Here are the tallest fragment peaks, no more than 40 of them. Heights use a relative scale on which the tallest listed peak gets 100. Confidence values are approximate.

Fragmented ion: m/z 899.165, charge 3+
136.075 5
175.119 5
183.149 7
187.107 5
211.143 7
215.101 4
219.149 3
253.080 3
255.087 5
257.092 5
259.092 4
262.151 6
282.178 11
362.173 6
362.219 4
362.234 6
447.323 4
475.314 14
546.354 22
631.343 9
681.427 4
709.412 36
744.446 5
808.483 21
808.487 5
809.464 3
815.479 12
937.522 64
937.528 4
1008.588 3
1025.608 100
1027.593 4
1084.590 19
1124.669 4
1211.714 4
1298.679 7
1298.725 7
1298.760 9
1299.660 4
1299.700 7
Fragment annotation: 136.075 immonium Y; 175.119 y1; 183.149 PL-CO internal; 187.107 VS internal; 211.143 PL internal; 215.101 VD internal; 282.178 PLA internal; 362.173 FVD internal; 362.234 b1; 447.323 a2; 475.314 b2; 546.354 b3; 631.343 y6; 681.427 a4; 709.412 b4; 744.446 y7; 808.487 b5; 815.479 y8; 937.528 b6; 1008.588 y10-NH3; 1025.608 y10; 1084.590 b7; 1124.669 y11; 1211.714 y12; 1298.679 b9; 1298.725 y13
Peptide: [iTRAQ8plex]-GIAYVEFVDVSSVPLAIGLTGQR (confidence 99%)
Modifications: an iTRAQ 8-plex tag on the N-terminus | Chemical formula: C116[13C]7H199N30[15N]O36 | Calculated monoisotopic mass: 2694.4899 Da | Explained intensity: 69% | Order taken from the database: V8-D9, P14-L15, G18-Q22

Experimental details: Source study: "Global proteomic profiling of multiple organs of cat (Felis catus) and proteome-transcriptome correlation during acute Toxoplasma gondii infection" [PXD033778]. The sample under study is from Felis catus. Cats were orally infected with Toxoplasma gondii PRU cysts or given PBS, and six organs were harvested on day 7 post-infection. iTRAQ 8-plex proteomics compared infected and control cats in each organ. Experimental condition: time: 7 days post-infection. Protease: trypsin. Measurements were performed with TripleTOF 5600 as the instrument.